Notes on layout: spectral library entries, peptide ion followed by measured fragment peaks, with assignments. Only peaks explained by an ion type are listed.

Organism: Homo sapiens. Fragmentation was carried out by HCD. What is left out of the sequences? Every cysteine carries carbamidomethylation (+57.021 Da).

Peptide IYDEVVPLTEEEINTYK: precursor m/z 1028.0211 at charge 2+
136.077  75 imm. Y
229.120  59 internal-EV
245.078  132 internal-DE
249.162  109 a2
277.157  49 b2
279.099  72 internal-YD
310.178  31 y2
328.191  50 internal-EVV
344.148  233 internal-DEV
392.183  146 b3
408.143  176 internal-YDE
411.225  26 y3
443.217  94 internal-DEVV
493.231  50 a4
507.212  261 internal-YDEV
521.228  187 b4
525.269  68 y4
570.279  51 internal-PLTEE
592.303  138 a5
602.282  15 b5-H2O
620.297  207 b5
638.356  54 y5
668.839  44 y11^2
691.368  19 a6
699.322  84 internal-PLTEEE
719.369  92 b6
767.397  38 y6
896.440  62 y7
1025.492  42 y8
1126.537  71 y9
1239.621  44 y10
1318.651  44 y11-H2O
1319.657  75 y11-NH3
1336.673  981 y11
1337.678  999 y11 M+1
1435.744  195 y12
1436.747  199 y12 M+1
1534.813  35 y13
1535.816  51 y13 M+1
ID confidence: 99%

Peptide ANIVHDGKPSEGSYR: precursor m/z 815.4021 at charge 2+
169.061  74 b2-NH3
175.119  343 y1
186.087  776 b2
186.123  76 internal-GK
237.134  88 internal-VH
253.093  362 internal-HD
271.176  119 a3
299.171  739 b3
352.161  103 internal-VHD
398.238  106 b4
438.208  179 internal-HDGK
482.234  202 y4
507.303  94 a5
535.298  117 b5
607.777  58 y11-H2O^2
616.785  579 y11^2
650.324  140 b6
666.320  210 y12^2
707.348  61 b7
722.860  67 y13^2
795.361  999 y7
806.395  215 precursor-H2O^2
835.442  93 b8
923.455  78 y8
980.477  962 y9
1077.501  61 y10-H2O
1095.504  727 y10
1214.551  61 y11-H2O
1215.533  68 y11-NH3
1232.563  885 y11
1331.631  248 y12
ID confidence: 99%